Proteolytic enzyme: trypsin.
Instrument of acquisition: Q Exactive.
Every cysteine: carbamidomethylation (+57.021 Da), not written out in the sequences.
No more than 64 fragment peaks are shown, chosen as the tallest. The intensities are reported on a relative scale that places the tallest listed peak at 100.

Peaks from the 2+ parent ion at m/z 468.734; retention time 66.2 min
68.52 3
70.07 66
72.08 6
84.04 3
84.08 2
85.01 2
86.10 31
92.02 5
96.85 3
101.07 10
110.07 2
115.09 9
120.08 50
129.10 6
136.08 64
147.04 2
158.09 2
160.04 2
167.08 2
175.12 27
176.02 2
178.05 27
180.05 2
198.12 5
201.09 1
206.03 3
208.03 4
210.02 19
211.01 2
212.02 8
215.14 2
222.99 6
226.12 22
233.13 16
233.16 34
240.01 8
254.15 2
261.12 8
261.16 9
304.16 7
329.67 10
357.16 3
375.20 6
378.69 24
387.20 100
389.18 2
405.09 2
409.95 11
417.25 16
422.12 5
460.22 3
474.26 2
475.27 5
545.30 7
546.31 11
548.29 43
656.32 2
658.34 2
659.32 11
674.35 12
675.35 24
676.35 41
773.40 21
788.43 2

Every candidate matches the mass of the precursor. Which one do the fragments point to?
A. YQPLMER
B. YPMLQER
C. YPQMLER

Select C (YPQMLER). Ion types: b and y; matched: 6 for A, 7 for B and 9 for C.

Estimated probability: 99%
Peak identities: 175.12 (y1), 304.16 (y2), 417.25 (y3), 548.29 (y4), 676.35 (y5), 773.40 (y6), 387.20 (y6(2+)), 261.12 (b2), 389.18 (b3), 158.09 (y1-NH3), 658.34 (y5-H2O), 659.32 (y5-NH3), 329.67 (y5-H2O(2+)), 378.69 (y6-NH3(2+)), 233.13 (a2), 460.22 (prec-NH3(2+)), 198.12 (internal-PQ-CO), 226.12 (internal-PQ), 357.16 (internal-PQM), 70.07 (imm. P), 84.04 (imm. E-H2O), 86.10 (imm. L/I), 101.07 (imm. Q), 136.08 (imm. Y)